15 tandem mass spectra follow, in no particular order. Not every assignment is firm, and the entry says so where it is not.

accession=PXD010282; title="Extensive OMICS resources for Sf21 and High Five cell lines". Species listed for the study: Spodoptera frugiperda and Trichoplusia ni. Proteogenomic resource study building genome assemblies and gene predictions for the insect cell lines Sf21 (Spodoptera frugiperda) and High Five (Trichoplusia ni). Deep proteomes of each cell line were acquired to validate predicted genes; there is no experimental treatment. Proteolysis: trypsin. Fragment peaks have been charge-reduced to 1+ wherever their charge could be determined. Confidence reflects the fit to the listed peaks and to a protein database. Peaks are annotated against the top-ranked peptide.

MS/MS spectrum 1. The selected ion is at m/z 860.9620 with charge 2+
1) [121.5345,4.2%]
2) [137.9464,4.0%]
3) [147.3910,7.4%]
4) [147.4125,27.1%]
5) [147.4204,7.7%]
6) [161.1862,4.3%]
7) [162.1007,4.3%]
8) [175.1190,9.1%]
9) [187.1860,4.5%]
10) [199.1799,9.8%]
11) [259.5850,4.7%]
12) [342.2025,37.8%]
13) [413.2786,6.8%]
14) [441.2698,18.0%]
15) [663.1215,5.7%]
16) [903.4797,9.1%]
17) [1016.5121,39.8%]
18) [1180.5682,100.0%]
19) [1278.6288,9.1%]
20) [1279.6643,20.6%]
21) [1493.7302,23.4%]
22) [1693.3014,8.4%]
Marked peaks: -
Potential peptides: not identified

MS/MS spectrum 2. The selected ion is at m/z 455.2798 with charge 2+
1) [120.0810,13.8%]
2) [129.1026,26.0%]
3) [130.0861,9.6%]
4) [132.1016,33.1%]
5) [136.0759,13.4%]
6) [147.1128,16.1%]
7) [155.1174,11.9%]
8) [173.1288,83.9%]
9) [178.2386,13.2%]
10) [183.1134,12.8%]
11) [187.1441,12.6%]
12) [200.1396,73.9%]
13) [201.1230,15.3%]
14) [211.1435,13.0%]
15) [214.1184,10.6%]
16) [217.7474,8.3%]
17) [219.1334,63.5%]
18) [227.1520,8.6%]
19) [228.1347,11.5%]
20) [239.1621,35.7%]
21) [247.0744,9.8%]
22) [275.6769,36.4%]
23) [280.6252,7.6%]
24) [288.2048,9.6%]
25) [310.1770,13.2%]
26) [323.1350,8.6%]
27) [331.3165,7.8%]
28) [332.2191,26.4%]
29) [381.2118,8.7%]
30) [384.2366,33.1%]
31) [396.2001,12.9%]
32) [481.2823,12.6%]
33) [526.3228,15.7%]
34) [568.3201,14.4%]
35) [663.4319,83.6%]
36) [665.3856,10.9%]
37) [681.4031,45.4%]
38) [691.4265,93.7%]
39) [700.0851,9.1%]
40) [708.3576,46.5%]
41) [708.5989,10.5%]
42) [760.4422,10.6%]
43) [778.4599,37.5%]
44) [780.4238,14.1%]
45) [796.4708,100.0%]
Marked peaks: -
Potential peptides: no confident match

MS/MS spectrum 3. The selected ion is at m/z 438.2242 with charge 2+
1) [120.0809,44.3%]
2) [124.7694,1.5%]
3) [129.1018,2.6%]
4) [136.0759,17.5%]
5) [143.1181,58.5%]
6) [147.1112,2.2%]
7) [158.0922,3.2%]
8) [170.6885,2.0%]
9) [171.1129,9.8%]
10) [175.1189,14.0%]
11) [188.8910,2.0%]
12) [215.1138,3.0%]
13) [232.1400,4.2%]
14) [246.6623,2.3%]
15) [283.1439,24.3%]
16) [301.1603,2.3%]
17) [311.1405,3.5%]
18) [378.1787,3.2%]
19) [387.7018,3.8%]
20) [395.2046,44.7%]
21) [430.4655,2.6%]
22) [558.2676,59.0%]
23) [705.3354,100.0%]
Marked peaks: 175.12 (y1) | 232.14 (y2) | 395.20 (y3) | 558.27 (y4) | 705.34 (y5) | 171.11 (b2) | 158.09 (y1-17) | 215.11 (y2-17) | 378.18 (y3-17) | 143.12 (a2) | 283.14 (FY-28 internal) | 311.14 (FY internal) | 120.08 (immonium F) | 136.08 (immonium Y)
Potential peptides:
  GIFYYGR (confidence 0.90)
Modifications: none; Molecular formula: C43H58N10O10; Calculated monoisotopic mass: 874.4337 Da; Organism: Trichoplusia ni; Stretches of unproven order: G1-I2

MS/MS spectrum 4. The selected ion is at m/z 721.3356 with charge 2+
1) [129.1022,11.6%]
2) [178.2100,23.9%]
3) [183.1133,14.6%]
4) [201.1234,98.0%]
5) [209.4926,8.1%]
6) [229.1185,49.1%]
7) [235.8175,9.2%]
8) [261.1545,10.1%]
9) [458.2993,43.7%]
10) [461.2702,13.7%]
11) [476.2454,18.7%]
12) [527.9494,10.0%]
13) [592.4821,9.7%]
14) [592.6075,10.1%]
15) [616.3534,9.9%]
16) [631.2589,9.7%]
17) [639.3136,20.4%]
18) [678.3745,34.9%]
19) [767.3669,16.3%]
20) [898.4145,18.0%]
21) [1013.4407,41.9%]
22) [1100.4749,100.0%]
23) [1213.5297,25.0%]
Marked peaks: -
Potential peptides: unidentified

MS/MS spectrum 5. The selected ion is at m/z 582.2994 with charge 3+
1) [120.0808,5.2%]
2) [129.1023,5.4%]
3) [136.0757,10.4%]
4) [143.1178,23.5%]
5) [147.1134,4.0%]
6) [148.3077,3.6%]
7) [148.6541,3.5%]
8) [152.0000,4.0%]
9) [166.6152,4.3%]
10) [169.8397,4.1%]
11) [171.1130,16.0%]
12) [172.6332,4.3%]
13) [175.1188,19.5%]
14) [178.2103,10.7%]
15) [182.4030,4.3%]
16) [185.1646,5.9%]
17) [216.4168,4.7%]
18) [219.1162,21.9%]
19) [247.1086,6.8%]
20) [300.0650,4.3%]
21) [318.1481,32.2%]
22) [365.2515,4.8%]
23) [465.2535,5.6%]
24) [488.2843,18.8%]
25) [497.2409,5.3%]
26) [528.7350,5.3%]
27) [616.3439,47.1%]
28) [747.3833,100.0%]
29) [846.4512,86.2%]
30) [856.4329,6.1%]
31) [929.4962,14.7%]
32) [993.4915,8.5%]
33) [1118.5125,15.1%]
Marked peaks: -
Potential peptides: no confident match

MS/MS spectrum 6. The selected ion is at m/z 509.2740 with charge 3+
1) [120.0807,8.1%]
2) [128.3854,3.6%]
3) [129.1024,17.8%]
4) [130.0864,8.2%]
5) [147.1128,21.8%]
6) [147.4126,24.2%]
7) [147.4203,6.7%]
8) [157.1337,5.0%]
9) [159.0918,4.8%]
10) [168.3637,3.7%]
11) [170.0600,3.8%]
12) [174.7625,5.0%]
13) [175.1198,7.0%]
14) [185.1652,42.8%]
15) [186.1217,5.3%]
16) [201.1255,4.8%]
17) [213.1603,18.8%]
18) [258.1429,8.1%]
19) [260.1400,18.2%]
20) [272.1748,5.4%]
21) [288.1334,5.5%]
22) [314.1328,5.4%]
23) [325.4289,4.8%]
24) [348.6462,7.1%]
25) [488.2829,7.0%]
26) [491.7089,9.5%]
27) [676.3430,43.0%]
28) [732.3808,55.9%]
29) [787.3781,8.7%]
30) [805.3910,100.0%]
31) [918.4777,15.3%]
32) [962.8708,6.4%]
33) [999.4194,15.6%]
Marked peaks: -
Potential peptides: no reliable match

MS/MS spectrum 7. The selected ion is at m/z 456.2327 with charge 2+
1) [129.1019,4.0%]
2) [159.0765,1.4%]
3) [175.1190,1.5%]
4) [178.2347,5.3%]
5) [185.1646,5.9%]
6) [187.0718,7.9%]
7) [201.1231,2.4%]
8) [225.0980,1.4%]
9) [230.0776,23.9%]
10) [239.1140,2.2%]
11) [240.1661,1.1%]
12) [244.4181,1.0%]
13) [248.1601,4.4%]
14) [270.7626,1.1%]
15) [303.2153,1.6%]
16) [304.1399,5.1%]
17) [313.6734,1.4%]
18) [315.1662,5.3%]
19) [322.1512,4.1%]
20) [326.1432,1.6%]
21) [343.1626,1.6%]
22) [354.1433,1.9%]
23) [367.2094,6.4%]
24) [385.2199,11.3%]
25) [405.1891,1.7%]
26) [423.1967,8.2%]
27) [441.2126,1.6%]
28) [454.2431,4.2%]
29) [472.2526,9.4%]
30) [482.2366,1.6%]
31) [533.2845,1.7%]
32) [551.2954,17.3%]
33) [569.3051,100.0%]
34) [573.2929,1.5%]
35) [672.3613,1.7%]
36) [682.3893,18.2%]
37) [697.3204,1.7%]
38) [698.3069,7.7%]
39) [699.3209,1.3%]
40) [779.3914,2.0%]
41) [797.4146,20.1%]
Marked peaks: -
Potential peptides: unassigned

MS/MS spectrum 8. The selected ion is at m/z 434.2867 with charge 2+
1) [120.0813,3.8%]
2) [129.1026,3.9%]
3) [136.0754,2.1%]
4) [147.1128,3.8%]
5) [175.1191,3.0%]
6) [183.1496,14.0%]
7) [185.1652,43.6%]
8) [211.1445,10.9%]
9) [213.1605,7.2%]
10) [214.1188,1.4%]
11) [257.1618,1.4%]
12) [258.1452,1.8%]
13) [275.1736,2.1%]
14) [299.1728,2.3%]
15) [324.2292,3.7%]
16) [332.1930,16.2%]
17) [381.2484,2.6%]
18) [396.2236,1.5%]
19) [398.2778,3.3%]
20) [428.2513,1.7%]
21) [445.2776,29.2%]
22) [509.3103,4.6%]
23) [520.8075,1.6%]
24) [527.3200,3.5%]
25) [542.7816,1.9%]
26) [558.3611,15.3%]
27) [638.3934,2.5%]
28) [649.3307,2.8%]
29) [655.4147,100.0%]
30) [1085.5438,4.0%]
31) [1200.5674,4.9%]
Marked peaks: 147.11 (y1) | 275.17 (y2) | 332.19 (y3) | 445.28 (y4) | 558.36 (y5) | 655.41 (y6) | 213.16 (b2) | 129.10 (y1-18) | 257.16 (y2-18) | 258.15 (y2-17) | 428.25 (y4-17) | 638.39 (y6-17) | 185.17 (a2) | 183.15 (IP-28 internal) | 211.14 (IP internal) | 299.17 (LGQ internal) | 324.23 (IPL internal) | 381.25 (PLLG internal) | 509.31 (PLLGQ internal)
Potential peptides:
  VIPLLGQK (confidence 0.98)
Modifications: none; Molecular formula: C41H74N10O10; Calculated monoisotopic mass: 866.5589 Da; Organism: Trichoplusia ni; Stretches of unproven order: V1-I2

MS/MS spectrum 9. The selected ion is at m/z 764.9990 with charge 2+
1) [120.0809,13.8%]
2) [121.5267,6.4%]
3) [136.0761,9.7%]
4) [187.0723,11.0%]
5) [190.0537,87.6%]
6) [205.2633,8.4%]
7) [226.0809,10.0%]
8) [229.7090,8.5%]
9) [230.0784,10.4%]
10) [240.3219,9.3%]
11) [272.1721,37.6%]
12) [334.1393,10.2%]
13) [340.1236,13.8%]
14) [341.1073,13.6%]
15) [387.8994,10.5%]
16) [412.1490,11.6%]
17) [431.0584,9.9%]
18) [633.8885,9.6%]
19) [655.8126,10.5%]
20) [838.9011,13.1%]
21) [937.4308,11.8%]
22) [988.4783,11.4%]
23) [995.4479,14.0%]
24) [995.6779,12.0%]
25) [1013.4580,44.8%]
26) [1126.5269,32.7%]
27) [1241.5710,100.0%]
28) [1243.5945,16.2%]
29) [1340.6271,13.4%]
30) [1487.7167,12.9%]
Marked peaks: -
Potential peptides: unassigned

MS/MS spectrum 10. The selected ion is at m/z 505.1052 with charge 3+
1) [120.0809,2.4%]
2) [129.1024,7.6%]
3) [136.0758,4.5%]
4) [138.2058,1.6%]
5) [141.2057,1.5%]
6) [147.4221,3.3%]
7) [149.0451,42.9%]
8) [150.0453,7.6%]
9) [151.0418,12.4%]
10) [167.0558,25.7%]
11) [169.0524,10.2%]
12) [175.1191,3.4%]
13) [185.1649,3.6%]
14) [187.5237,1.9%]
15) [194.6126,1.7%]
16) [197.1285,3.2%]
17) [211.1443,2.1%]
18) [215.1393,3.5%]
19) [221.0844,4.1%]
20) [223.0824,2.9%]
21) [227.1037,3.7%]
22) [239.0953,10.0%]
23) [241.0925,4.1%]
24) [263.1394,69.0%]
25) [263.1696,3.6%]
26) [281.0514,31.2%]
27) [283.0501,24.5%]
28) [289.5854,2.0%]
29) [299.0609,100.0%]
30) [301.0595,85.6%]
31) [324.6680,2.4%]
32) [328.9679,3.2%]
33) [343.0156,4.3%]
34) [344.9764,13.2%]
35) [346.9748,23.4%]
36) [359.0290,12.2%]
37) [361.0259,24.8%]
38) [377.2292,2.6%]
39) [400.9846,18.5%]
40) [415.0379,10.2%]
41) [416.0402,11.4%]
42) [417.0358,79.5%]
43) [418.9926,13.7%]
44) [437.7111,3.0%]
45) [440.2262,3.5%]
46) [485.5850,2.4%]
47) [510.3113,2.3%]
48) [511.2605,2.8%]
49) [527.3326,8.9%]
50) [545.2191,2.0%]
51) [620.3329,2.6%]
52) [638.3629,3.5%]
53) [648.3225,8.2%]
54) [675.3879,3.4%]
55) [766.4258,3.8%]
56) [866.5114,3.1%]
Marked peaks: -
Potential peptides: unknown

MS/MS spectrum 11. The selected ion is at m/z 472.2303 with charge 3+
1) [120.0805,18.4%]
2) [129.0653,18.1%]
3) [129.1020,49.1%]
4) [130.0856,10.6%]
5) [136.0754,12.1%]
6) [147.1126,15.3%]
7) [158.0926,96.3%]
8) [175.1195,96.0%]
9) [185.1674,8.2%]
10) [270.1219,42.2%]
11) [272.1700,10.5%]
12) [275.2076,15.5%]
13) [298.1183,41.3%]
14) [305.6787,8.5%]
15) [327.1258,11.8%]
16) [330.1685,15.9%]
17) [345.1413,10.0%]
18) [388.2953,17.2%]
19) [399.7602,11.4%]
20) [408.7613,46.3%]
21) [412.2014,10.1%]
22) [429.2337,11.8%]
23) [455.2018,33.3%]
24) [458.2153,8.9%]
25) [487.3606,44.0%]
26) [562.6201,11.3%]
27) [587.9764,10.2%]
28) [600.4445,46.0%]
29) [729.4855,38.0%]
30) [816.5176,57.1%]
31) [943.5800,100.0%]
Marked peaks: -
Potential peptides: unidentified

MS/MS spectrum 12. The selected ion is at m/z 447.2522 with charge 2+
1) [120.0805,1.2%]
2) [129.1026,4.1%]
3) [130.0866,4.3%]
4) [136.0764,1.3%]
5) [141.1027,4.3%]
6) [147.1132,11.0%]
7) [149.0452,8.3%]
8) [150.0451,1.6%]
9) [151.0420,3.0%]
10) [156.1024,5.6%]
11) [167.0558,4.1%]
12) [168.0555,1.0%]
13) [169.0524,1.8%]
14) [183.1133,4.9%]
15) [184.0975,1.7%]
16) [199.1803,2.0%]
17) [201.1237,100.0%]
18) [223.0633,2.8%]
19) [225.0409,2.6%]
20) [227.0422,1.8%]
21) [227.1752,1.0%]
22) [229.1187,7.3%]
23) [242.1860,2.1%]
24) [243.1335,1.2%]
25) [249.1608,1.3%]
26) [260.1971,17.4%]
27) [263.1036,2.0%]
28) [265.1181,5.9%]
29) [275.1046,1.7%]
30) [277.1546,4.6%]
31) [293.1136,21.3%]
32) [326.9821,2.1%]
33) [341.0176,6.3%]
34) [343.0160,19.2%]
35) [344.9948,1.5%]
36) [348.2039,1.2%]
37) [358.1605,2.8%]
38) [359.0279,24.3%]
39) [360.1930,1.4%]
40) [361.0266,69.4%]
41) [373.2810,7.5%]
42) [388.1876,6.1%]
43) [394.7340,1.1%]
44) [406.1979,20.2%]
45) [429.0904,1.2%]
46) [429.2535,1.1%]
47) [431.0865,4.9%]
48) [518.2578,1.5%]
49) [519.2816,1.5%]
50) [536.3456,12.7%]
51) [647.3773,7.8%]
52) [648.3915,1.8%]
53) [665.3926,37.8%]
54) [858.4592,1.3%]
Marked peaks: 147.11 (y1) | 260.20 (y2) | 373.28 (y3) | 536.35 (y4) | 665.39 (y5) | 229.12 (b2) | 358.16 (b3) | 129.10 (y1-18) | 130.09 (y1-17) | 242.19 (y2-18) | 647.38 (y5-18) | 201.12 (a2) | 199.18 (LI-28 internal) | 227.18 (LI internal) | 243.13 (IE internal) | 249.16 (YL-28 internal) | 265.12 (EY-28 internal) | 275.10 (EY-18 internal) | 277.15 (YL internal) | 293.11 (EY internal) | 388.19 (IEY-18 internal) | 406.20 (IEY internal) | 519.28 (IEYL internal) | 136.08 (immonium Y)
Potential peptides:
  DIEYLIK (confidence 0.85)
  something unlisted (confidence 0.15)
Modifications: none; Molecular formula: C42H68N8O13; Calculated monoisotopic mass: 892.4906 Da; Organism: Trichoplusia ni; Stretches of unproven order: D1-I2

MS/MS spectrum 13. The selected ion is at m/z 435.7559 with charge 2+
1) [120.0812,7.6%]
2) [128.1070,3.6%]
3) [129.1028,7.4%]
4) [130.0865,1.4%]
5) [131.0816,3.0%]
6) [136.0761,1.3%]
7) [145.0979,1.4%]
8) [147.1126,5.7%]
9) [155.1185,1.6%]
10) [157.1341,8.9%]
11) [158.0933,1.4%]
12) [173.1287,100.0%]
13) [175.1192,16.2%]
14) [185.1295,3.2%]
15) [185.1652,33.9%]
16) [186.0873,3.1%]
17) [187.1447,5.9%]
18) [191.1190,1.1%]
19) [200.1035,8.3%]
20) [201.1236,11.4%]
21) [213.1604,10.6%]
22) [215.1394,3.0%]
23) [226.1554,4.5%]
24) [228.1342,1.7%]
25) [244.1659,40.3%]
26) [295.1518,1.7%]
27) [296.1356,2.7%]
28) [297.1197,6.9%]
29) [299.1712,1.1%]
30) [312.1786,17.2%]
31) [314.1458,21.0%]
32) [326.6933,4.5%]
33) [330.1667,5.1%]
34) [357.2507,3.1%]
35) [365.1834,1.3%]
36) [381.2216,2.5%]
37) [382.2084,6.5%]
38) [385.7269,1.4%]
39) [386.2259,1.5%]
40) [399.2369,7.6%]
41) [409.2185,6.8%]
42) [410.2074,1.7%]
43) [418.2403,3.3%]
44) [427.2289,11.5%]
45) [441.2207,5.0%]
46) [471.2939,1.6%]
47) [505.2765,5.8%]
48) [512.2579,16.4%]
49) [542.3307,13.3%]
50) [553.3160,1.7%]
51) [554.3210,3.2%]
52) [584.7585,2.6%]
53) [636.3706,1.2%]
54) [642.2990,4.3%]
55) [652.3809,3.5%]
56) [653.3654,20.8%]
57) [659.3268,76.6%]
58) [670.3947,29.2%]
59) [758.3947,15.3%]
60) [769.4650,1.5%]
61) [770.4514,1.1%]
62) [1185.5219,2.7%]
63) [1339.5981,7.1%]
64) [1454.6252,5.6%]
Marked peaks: 147.11 (y1) | 244.17 (y2) | 357.25 (y3) | 471.29 (y4) | 542.33 (y5) | 670.39 (y6) | 769.47 (y7) | 201.12 (b2) | 129.10 (y1-18) | 130.09 (y1-17) | 226.16 (y2-18) | 653.37 (y6-17) | 382.21 (b4-18) | 173.13 (a2) | 299.17 (VQA internal) | 314.15 (QAN internal) | 427.23 (QANI internal)
Potential peptides:
  TVQANIPK (confidence 0.99)
Modifications: none; Molecular formula: C38H67N11O12; Calculated monoisotopic mass: 869.4971 Da; Organism: Trichoplusia ni; Stretches of unproven order: none

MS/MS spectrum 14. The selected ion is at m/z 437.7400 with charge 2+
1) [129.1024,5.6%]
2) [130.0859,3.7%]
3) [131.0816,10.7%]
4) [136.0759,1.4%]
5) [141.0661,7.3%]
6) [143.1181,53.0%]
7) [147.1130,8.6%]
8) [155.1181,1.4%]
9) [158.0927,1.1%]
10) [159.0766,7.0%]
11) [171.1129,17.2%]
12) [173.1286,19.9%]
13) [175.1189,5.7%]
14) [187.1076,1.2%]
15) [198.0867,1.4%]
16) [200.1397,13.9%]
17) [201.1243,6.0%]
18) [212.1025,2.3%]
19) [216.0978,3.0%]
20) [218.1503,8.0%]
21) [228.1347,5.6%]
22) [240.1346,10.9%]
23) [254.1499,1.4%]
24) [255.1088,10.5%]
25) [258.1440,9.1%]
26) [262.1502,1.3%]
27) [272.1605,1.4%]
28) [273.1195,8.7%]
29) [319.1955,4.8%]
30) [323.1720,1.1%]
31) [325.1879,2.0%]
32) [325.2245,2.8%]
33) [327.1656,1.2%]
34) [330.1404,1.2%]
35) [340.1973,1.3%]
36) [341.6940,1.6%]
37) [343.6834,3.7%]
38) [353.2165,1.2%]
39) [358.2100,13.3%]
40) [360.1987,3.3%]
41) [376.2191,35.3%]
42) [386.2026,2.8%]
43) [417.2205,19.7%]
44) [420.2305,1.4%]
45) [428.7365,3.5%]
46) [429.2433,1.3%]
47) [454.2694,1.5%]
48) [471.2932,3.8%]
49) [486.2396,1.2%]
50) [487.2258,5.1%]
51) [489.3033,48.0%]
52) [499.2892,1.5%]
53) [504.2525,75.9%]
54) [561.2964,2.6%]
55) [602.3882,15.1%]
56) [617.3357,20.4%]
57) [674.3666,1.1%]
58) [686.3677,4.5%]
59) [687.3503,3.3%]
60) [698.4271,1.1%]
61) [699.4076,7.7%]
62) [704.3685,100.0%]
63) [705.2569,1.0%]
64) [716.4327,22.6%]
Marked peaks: 175.12 (y1) | 360.20 (y3) | 417.22 (y4) | 504.25 (y5) | 617.34 (y6) | 704.37 (y7) | 171.11 (b2) | 258.14 (b3) | 158.09 (y1-17) | 486.24 (y5-18) | 487.23 (y5-17) | 343.68 (y7-18^2) | 240.13 (b3-18) | 353.22 (b4-18) | 143.12 (a2) | 428.74 (p-18^2) | 173.13 (IS-28 internal) | 201.12 (IS internal) | 330.14 (SGGQ internal)
Potential peptides:
  GISLSGGQR (confidence 0.95)
Modifications: none; Molecular formula: C35H63N13O13; Calculated monoisotopic mass: 873.4668 Da; Stretches of unproven order: G1-I2, G7-Q8

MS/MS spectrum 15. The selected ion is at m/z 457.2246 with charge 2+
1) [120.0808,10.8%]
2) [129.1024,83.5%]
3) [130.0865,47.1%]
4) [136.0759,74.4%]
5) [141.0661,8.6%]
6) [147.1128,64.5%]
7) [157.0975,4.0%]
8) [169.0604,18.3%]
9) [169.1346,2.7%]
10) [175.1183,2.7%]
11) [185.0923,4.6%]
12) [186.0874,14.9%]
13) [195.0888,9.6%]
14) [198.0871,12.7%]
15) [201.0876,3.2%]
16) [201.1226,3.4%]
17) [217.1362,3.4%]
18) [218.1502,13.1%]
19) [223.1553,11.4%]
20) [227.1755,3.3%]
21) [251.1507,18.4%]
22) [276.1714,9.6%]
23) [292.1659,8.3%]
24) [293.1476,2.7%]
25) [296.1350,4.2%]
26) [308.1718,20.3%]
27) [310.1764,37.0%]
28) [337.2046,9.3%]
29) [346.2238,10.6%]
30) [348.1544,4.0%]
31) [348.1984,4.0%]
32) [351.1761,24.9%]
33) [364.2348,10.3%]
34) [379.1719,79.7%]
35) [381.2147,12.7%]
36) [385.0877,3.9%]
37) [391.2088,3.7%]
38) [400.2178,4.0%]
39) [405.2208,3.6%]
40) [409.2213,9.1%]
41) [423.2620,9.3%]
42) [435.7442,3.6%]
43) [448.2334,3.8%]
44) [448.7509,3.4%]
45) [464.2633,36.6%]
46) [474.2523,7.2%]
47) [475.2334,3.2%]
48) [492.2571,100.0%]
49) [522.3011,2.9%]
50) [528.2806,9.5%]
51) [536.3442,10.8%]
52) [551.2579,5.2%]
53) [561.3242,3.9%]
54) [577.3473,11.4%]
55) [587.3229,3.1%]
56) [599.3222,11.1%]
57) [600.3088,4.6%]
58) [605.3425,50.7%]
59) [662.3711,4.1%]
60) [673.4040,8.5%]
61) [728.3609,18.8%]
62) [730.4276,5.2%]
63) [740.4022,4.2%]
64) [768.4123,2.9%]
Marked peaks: 147.11 (y1) | 218.15 (y2) | 381.21 (y3) | 528.28 (y4) | 599.32 (y5) | 728.36 (y6) | 186.09 (b2) | 129.10 (y1-18) | 130.09 (y1-17) | 201.12 (y2-17) | 169.06 (b2-17) | 348.15 (EAF internal) | 120.08 (immonium F) | 136.08 (immonium Y)
Potential peptides:
  GQEAFYAK (confidence 0.95)
Modifications: none; Molecular formula: C42H60N10O13; Calculated monoisotopic mass: 912.4341 Da; Organism: Trichoplusia ni; Stretches of unproven order: G1-Q2